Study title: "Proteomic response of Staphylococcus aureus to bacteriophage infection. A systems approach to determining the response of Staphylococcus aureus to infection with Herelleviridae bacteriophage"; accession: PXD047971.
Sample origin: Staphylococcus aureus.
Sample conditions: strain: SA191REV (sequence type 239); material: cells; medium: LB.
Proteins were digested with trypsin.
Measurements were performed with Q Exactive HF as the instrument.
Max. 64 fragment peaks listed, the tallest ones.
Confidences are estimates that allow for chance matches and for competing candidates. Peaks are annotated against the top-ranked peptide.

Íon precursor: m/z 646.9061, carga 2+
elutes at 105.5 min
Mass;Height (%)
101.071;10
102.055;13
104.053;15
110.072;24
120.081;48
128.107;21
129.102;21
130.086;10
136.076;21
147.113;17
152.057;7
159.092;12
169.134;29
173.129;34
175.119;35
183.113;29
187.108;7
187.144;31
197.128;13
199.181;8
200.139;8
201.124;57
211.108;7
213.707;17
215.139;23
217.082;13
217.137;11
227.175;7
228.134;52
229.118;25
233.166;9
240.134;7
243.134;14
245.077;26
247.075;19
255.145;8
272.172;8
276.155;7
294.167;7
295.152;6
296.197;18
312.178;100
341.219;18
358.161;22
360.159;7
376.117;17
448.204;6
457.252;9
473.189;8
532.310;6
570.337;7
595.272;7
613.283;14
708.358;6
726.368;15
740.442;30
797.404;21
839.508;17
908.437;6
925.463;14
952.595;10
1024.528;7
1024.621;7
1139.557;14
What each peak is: 175.119 y1; 272.172 y2; 457.252 y4; 570.337 y5; 740.442 y7; 839.508 y8; 952.595 y9; 228.134 b2; 341.219 b3; 255.145 y2-NH3; 211.108 b2-NH3; 200.139 a2; 101.071 imm. Q
Top hit: INILVGLLGQPR
Confidence: high, 99%
Calculated monoisotopic mass: 1291.7976 Da | Error: +0.0 ppm | Bond coverage: 8 of 11 | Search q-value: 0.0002 | Stretches of unproven order: I1-N2, G6-L7, G9-Q10
Likely interfering peptide: DLEIILFGDEK (2+, m/z 646.34): 147.113 y1; 229.118 b2; 276.155 y2; 358.161 b3; 448.204 y4; 595.272 y5; 708.358 y6